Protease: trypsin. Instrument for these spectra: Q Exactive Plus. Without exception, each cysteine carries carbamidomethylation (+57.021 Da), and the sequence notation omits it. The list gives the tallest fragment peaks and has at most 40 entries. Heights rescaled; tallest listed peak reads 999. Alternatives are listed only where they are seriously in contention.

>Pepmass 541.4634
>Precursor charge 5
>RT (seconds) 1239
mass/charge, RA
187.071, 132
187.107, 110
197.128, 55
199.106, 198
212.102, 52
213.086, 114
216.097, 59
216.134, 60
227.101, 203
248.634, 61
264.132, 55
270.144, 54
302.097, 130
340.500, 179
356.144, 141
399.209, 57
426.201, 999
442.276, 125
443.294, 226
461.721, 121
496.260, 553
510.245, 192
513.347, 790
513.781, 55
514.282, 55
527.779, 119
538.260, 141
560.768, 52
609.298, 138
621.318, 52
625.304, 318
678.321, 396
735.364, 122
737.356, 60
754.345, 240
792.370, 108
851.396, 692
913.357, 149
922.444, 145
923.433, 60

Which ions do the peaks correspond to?
399.209 y3
496.260 y4
248.634 y4++
625.304 y5
754.345 y6
851.396 y7
426.201 y7++
922.444 y8
461.721 y8++
510.245 y9++
340.500 y9+++
560.768 y10++
216.134 b2
443.294 b4
527.779 b10++
678.321 b13++
792.370 b15++
199.106 b2-NH3
187.071 internal GE
197.128 internal VP
212.102 internal PN
227.101 internal PE
270.144 internal TPA
302.097 internal EDG
356.144 internal PEE

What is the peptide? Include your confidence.
SKKVPNEDGVGEDVETPAPEEPHSR, 0.99

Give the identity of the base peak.
m/z 426.201 corresponds to y7++, i.e. the last 7 residues (PEEPHSR), charge 2+.

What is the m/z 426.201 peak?
m/z 426.201 is identified as y7++, representing the last 7 residues (PEEPHSR), charge 2+.

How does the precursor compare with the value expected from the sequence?
Referenced to the computed m/z of 541.4629, the error is +0.8 ppm.

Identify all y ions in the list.
y3, y4, y5, y6, y7, y8, y9 and y10.